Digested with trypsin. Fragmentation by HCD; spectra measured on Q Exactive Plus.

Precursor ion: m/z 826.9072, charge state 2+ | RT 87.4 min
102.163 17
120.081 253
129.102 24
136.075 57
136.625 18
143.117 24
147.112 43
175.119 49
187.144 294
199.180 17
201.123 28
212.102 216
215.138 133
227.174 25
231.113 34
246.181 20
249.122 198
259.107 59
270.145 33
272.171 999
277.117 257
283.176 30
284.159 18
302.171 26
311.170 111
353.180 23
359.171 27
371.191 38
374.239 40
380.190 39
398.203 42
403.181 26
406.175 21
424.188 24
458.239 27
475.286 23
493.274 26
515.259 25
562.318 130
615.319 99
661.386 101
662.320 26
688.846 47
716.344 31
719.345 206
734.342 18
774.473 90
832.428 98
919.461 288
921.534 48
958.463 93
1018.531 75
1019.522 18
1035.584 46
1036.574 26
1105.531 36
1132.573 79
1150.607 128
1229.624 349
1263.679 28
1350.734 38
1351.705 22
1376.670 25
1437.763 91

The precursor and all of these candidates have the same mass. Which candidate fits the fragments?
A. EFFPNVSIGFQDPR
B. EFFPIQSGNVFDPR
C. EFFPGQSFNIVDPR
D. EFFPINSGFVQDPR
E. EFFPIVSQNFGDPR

Option A: EFFPNVSIGFQDPR. Totals of matched b and y ions: 15 for A, 9 for B, 9 for C, 10 for D and 9 for E.

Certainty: 99%
Assigned peaks: 175.119 y1+, 272.171 y2+, 515.259 y4+, 662.320 y5+, 719.345 y6+, 832.428 y7+, 919.461 y8+, 1018.531 y9+, 1132.573 y10+, 1229.624 y11+, 615.319 y11++, 688.846 y12++, 277.117 b2+, 424.188 b3+, 734.342 b6+, 259.107 b2-H2O+, 406.175 b3-H2O+, 716.344 b6-H2O+, 249.122 a2+, 201.123 int(SI), 212.102 int(PN), 311.170 int(PNV), 359.171 int(FPN), 398.203 int(PNVS), 458.239 int(FPNV), 120.081 imm F